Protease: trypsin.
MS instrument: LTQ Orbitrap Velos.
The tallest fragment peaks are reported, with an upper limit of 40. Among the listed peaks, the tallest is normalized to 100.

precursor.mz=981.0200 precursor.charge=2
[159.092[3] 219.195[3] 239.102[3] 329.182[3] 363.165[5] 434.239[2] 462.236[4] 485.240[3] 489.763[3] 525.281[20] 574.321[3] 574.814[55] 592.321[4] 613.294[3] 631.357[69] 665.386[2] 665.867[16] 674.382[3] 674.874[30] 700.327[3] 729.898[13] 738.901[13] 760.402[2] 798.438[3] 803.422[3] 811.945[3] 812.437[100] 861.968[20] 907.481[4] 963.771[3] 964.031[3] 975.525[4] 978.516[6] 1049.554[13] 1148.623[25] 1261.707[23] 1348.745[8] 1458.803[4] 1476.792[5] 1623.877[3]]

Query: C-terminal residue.
Glycine (G)

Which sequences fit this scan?
[iTRAQ8plex]-ASEPAFAAVLSQFVYG
Est. probability: 99%
Could also be: none

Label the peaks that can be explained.
y2 (239.102); LSQ internal (329.182); SQF internal (363.165); SQFV internal (462.236); y4 (485.240); b3-18 (574.321); b3 (592.321); y5 (613.294); y6 (700.327); b5 (760.402); b6 (907.481); b7 (978.516); b8 (1049.554); b9 (1148.623); b10 (1261.707); b11 (1348.745); b12-18 (1458.803); b12 (1476.792); b13 (1623.877)